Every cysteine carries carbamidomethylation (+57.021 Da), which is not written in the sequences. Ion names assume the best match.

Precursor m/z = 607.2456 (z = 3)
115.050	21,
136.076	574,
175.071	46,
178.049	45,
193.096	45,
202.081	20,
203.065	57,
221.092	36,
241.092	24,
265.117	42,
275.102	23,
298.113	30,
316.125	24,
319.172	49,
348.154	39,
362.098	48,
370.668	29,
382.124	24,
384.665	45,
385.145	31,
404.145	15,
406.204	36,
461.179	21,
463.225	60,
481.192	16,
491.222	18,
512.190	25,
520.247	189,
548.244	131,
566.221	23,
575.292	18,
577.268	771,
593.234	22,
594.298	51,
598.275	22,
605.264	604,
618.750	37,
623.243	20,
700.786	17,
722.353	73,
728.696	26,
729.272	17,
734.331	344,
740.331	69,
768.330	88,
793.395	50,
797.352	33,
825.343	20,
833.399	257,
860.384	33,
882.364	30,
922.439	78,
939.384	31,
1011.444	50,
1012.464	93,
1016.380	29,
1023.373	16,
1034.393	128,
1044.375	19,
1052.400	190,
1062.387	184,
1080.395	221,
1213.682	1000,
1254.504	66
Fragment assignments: -
Suggested sequence: unknown
Observed mass: 1818.715 Da

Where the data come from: Source organism: Mus musculus. Experimental condition: material: CD4+ effector T cells; extract: Strep-Tactin affinity purification of PD-1 complexes. The proteins underwent trypsin digestion. The instrument used was Orbitrap Fusion Lumos. Fragment m/z values are singly charged equivalents where a charge could be assigned, and as recorded otherwise.